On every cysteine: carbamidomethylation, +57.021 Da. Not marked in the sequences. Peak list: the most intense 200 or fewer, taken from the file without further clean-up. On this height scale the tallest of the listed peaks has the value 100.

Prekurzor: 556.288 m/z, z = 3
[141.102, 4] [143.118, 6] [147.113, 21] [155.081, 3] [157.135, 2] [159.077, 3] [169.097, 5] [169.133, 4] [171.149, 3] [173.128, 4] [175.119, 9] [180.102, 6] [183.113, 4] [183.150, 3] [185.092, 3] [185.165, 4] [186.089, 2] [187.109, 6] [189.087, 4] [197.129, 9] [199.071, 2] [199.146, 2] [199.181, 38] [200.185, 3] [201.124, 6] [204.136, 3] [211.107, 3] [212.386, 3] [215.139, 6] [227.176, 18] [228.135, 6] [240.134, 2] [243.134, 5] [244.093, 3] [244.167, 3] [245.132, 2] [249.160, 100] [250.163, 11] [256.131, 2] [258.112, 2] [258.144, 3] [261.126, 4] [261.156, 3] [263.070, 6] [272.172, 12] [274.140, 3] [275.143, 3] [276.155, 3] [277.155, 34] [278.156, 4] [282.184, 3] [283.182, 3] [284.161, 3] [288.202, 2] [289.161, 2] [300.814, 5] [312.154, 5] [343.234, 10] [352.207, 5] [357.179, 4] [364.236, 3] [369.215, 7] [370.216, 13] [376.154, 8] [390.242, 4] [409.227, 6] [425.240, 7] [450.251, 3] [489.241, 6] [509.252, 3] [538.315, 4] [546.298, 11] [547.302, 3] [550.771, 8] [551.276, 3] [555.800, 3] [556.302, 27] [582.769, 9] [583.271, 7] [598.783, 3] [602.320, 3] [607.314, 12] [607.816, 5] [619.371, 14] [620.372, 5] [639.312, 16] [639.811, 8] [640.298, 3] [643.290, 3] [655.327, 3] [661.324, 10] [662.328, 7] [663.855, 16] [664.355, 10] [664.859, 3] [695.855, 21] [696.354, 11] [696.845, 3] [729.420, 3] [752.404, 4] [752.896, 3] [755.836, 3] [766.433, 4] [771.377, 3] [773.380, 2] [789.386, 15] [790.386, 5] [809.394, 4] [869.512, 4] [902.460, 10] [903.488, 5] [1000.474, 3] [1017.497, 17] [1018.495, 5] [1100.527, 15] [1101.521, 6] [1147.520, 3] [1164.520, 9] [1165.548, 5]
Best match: YLLLM[+15.9949]DLQDRNEK, probability 0.99
Modified residues: oxidation on M5 | Chemical formula: C72H119N19O24S | Monoisotopic mass: 1665.8396 Da | Bonds covered: 10 of 12 | Protein: NADP-dependent malic enzyme (Me1, P13697) | Organism: Rattus norvegicus | Observed mass: 1665.842 Da
Peaks accounted for: [(147.113, "y1"), (276.155, "y2"), (546.298, "y4"), (661.324, "y5"), (789.386, "y6"), (1017.497, "y8"), (509.252, "y8++"), (582.769, "y9++"), (639.312, "y10++"), (695.855, "y11++"), (752.404, "y12++"), (277.155, "b2"), (390.242, "b3"), (258.144, "y2-H2O"), (771.377, "y6-H2O"), (1000.474, "y8-NH3"), (1100.527, "y9-CH4SO"), (550.771, "y9-CH4SO++"), (607.314, "y10-CH4SO++"), (663.855, "y11-CH4SO++"), (249.160, "a2"), (199.181, "int(LL-CO)"), (227.176, "int(LL)"), (244.093, "int(QD)"), (261.126, "int(LM[+15.9949])"), (263.070, "int(M[+15.9949]D)"), (357.179, "int(DLQ)"), (376.154, "int(LM[+15.9949]D)"), (489.241, "int(LLM[+15.9949]D)"), (200.185, "int(LL-CO) 13C"), (250.163, "a2 13C"), (278.156, "b2 13C"), (547.302, "y4 13C"), (551.276, "y9-CH4SO++ 13C"), (583.271, "y9++ 13C"), (607.816, "y10-CH4SO++ 13C"), (639.811, "y10++ 13C"), (662.328, "y5 13C"), (664.355, "y11-CH4SO++ 13C"), (664.859, "y11-CH4SO++ 13C2"), (696.354, "y11++ 13C"), (790.386, "y6 13C"), (1018.495, "y8 13C")]

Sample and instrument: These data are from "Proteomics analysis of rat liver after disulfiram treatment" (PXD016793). Sample source (organism): Rattus norvegicus. The sample: strain: Sprague-Dawley; material: liver; treatment: disulfiram; dose: 100 mg/kg body weight; medium: standard diet; time: 12 weeks. Digestion: trypsin. Mass spectrometer: Q Exactive. Fragmentation method: HCD.